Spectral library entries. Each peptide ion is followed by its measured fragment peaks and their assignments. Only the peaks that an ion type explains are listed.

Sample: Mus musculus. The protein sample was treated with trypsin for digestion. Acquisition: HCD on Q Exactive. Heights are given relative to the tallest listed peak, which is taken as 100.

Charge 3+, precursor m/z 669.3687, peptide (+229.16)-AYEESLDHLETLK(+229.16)
(102.056 6) "E immonium"
(110.072 100) "H immonium"
(136.076 5) "Y immonium"
(173.128 3) "internal SL-CO"
(201.124 2) "internal SL"
(215.139 5) "internal TL"
(223.155 7) "internal HL-CO"
(225.098 7) "internal DH-CO"
(229.119 2) "internal LD"
(230.170 51) "cleaved tag"
(243.134 9) "internal LE"
(251.150 11) "internal HL"
(253.093 8) "internal DH"
(273.213 4) "a1"
(301.208 10) "b1"
(316.151 2) "internal SLD"
(366.178 3) "internal LDH"
(376.276 38) "y1"
(464.271 9) "b2"
(489.360 16) "y2"
(565.320 2) "a3"
(572.398 1) "y3-H2O"
(578.779 4) "b8-H2O^2"
(587.783 13) "b8^2"
(590.408 26) "y3"
(593.313 11) "b3"
(694.362 2) "a4"
(701.439 11) "y4-H2O"
(708.848 2) "b10^2"
(719.450 30) "y4"
(722.357 15) "b4"
(781.388 2) "a5"
(791.381 6) "b5-H2O"
(809.389 15) "b5"
(832.533 13) "y5"
(904.460 4) "b6-H2O"
(922.475 4) "b6"
(1037.500 45) "b7"
(1174.553 1) "b8"
P(correct): 0.99

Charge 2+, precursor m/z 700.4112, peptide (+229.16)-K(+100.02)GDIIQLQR
(101.072 11) "Q immonium"
(112.087 6) "R-NH3 immonium"
(157.109 4) "y1-H2O"
(158.093 12) "y1-NH3"
(175.119 59) "y1"
(230.171 82) "cleaved tag"
(286.152 13) "y2-NH3"
(303.178 7) "y2"
(355.234 6) "internal IIQ"
(372.210 3) "b4^2"
(399.237 7) "y3-NH3"
(416.262 6) "y3"
(430.287 4) "a1"
(458.282 18) "b1"
(487.309 3) "a2"
(515.304 2) "b2"
(527.294 3) "y4-NH3"
(544.321 4) "y4"
(630.331 100) "b3"
(657.406 5) "y5"
(743.414 47) "b4"
(770.490 46) "y6"
(856.500 25) "b5"
(942.536 9) "y8"
(956.560 5) "a6"
(984.557 25) "b6"
(1097.646 5) "b7"
P(correct): 0.90

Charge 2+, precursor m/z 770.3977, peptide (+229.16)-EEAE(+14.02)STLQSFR
(101.072 8) "Q immonium"
(102.055 4) "E immonium"
(112.087 10) "R-NH3 immonium"
(120.081 36) "F immonium"
(157.109 6) "y1-H2O"
(158.093 28) "y1-NH3"
(175.119 62) "y1"
(187.144 4) "internal TL-CO"
(198.088 8) "internal QS-H2O"
(207.113 22) "internal SF-CO"
(215.140 3) "internal TL"
(216.098 5) "internal QS"
(230.170 100) "cleaved tag"
(235.108 9) "internal SF"
(242.151 5) "internal LQ"
(305.161 15) "y2-NH3"
(322.188 9) "y2"
(331.218 43) "a1"
(359.213 53) "b1"
(392.193 9) "y3-NH3"
(409.219 9) "y3"
(460.261 21) "a2"
(488.256 55) "b2"
(520.250 6) "y4-NH3"
(531.298 9) "a3"
(537.279 7) "y4"
(559.293 48) "b3"
(650.364 7) "y5"
(674.356 7) "a4"
(702.351 30) "b4"
(751.412 5) "y6"
(761.391 13) "precursor-H2O^2"
(789.383 22) "b5"
(838.445 13) "y7"
(862.437 7) "a6"
(872.420 35) "b6-H2O"
(890.431 31) "b6"
(975.520 4) "a7"
(981.501 11) "y8"
(985.504 11) "b7-H2O"
(1003.516 12) "b7"
(1052.538 24) "y9"
(1131.575 8) "b8"
(1163.571 4) "y10-H2O"
(1181.581 21) "y10"
(1200.596 4) "b9-H2O"
(1218.604 3) "b9"
P(correct): 0.90